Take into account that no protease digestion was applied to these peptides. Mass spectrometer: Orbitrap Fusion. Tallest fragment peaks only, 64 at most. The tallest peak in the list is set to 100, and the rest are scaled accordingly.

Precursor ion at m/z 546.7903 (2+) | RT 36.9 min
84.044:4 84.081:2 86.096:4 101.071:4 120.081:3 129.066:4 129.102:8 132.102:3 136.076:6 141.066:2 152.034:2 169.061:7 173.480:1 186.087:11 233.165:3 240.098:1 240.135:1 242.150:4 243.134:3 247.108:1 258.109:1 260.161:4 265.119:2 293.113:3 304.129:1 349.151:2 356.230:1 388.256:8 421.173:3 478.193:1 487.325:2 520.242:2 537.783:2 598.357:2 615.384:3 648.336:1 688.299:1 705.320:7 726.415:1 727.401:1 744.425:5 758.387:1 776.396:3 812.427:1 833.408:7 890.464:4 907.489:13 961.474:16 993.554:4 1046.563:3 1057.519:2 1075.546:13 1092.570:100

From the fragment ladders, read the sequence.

Precursor: m/z 546.7903; charge: 2+; neutral mass: 1091.566 Da.

Series: y; read from: C-terminus; start: water plus a proton (19.018):
y1 132.102: +113.084 = L/I
y2 260.161: +128.059 = Q
y3 388.256: +128.095 = K
y4 487.325: +99.069 = V
y5 615.384: +128.059 = Q
y6 744.425: +129.041 = E
y7 907.489: +163.064 = Y
MH+ minus the last y ion: 185.08 = maybe A + N, or G + Q; order not shown

b ions, from the N-terminus, starting at a proton (1.007):
b2 186.087: +185.080 = maybe A + N, or G + Q; order not shown
b3 349.151: +163.064 = Y
b4 478.193: +129.042 = E
b6 705.320: +227.127 = maybe A + R, or L/I + N, or Q + V; order not shown
b7 833.408: +128.088 = K
b8 961.474: +128.066 = Q
Step from the last b ion to MH+ less water: 113.09 = L/I

These singly charged ions give only part of the sequence: <185.080>YEQVKQL. Leu and Ile weigh the same, so both are written L.

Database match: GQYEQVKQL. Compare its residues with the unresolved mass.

- GQ: calculated 185.080, observed 185.080
Peptide mass: 1091.561 Da (calculated).

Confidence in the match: 99%
Identified fragments: 84.044 imm E-H2O; 84.081 imm K-NH3; 86.096 imm L/I; 101.071 imm Q; 132.102 y_1; 136.076 imm Y; 169.061 b_2-NH3; 186.087 b_2; 242.150 y_2-H2O; 243.134 y_2-NH3; 260.161 y_2; 349.151 b_3; 356.230 int(QVK); 388.256 y_3; 421.173 int(QYE); 478.193 b_4; 487.325 y_4; 520.242 int(YEQV); 537.783 prec-H2O(2+); 598.357 y_5-NH3; 615.384 y_5; 688.299 b_6-NH3; 705.320 b_6; 726.415 y_6-H2O; 727.401 y_6-NH3; 744.425 y_6; 833.408 b_7; 890.464 y_7-NH3; 907.489 y_7; 961.474 b_8; 1092.570 prec